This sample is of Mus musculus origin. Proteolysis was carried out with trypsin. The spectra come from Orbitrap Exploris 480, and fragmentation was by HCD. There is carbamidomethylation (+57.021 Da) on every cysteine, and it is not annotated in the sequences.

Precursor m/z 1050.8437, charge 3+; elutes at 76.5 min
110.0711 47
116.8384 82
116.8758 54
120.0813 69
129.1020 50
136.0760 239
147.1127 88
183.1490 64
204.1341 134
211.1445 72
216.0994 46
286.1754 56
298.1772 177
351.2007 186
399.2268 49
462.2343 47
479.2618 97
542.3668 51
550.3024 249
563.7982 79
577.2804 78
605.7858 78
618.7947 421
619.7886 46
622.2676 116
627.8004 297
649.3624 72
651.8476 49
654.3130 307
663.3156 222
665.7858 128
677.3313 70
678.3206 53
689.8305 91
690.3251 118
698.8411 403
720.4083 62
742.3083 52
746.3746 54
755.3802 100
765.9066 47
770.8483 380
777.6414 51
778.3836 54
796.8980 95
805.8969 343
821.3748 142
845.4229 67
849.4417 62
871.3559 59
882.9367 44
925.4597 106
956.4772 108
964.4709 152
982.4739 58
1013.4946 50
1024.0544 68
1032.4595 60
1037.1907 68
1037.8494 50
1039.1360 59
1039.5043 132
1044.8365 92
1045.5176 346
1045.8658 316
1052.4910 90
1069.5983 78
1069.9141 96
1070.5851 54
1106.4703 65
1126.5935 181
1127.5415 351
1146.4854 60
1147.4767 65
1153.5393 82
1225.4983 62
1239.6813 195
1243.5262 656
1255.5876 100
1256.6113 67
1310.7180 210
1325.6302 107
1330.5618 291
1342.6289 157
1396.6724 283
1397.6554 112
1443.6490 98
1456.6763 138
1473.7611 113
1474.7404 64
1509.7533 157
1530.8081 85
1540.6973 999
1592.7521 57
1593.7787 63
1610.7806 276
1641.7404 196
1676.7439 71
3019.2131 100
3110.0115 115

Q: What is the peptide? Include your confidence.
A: RPEFFTFGGNTAALTPLSPSTSENCSAYK (0.90)

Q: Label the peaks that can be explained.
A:
147.1127: y_1
742.3083: y_6
871.3559: y_7
1146.4854: y_10
1243.5262: y_11
622.2676: y_11++
1330.5618: y_12
665.7858: y_12++
1443.6490: y_13
1540.6973: y_14
770.8483: y_14++
1641.7404: y_15
821.3748: y_15++
677.3313: b_5
778.3836: b_6
925.4597: b_7
982.4739: b_8
1039.5043: b_9
1153.5393: b_10
577.2804: b_10++
627.8004: b_11++
1325.6302: b_12
663.3156: b_12++
1396.6724: b_13
698.8411: b_13++
1509.7533: b_14
755.3802: b_14++
1610.7806: b_15
805.8969: b_15++
129.1020: y_1-H2O
1225.4983: y_11-H2O
964.4709: b_8-H2O
618.7947: b_11-H2O++
654.3130: b_12-H2O++
689.8305: b_13-H2O++
690.3251: b_13-NH3++
746.3746: b_14-H2O++
1593.7787: b_15-NH3
796.8980: b_15-H2O++
845.4229: b_16-H2O++
1044.8365: parent-H2O+++
183.1490: int. PL-CO
211.1445: int. PL
216.0994: int. NT
286.1754: int. ALT
298.1772: int. PLS
399.2268: int. TPLS
120.0813: F immonium
136.0760: Y immonium